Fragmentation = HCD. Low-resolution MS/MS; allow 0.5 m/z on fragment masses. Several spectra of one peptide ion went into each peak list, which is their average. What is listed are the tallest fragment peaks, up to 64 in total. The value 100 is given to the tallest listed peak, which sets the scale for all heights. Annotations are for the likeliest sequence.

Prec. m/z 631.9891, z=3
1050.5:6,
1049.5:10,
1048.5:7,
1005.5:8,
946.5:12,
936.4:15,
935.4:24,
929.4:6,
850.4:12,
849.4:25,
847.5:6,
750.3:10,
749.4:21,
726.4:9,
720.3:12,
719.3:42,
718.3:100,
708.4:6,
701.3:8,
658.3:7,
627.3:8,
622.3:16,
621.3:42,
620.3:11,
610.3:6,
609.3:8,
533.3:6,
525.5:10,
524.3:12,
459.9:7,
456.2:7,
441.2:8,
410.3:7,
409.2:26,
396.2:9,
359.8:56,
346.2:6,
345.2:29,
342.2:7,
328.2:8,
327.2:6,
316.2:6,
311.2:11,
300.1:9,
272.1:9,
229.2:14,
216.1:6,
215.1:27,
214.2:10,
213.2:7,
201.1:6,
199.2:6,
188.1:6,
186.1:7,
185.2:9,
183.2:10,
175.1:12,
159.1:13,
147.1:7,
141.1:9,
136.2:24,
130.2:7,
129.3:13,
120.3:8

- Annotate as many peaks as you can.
  136.2,Imm-Y
175.1,y1
311.2,y5++
342.2,b4
359.8,y6++
409.2,y3
410.3,y3 iso1
441.2,b5
524.3,y4
609.3,b7-H2O
621.3,y5
622.3,y5 iso1
627.3,b7
701.3,y6-NH3
708.4,b8-H2O
718.3,y6
719.3,y6 iso1
726.4,b8
849.4,y7
850.4,y7 iso1
946.5,b10
1005.5,y9

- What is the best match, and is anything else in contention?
  AGVNVSVVYGVMPPDAYR, 0.99

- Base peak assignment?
  The signal at m/z 718.3 corresponds to y6, namely the last 6 residues (PPDAYR), charge 1+.

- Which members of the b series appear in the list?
  b4, b5, b7, b8 and b10.

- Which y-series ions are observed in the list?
  y1, y3, y4, y5, y6, y7 and y9.

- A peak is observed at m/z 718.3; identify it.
  The ion at m/z 718.3 is y6, corresponding to the last 6 residues (PPDAYR), charge 1+.